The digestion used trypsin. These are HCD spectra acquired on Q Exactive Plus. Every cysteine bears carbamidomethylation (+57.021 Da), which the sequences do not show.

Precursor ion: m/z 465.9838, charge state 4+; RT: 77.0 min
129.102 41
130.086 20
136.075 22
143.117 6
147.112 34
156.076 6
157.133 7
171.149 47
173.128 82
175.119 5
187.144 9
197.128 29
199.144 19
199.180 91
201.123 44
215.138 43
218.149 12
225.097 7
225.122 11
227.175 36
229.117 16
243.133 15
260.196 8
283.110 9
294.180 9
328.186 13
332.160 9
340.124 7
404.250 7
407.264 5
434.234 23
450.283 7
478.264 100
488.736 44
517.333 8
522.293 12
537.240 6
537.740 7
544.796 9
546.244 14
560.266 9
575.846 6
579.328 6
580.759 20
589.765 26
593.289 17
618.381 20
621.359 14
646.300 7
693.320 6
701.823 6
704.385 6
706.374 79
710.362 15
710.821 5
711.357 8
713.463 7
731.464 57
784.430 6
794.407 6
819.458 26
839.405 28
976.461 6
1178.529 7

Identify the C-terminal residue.
K, lysine.

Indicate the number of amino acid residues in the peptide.
15 residues.

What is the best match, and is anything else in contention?
VVELEISDHEMERFK - 0.99

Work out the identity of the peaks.
y1-H2O = 129.10; y1-NH3 = 130.09; y1 = 147.11; a2 = 171.15; b2 = 199.14; y2 = 294.18; b3 = 328.19; internal SDH = 340.12; y3 = 450.28; y7 2+ = 488.74; y8-H2O 2+ = 537.24; y8-NH3 2+ = 537.74; y8 2+ = 546.24; y4 = 579.33; y9-H2O 2+ = 580.76; y9 2+ = 589.77; y10 2+ = 646.30; y11-H2O 2+ = 701.82; y5 = 710.36; y11 2+ = 710.82; y6 = 839.41; y7 = 976.46; y9 = 1178.53

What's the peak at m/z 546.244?
You are looking at y8 2+ at m/z 546.244, which corresponds to the last 8 residues (DHEMERFK), charge 2+.

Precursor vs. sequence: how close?
-1.4 ppm, based on a calculated m/z of 465.9845.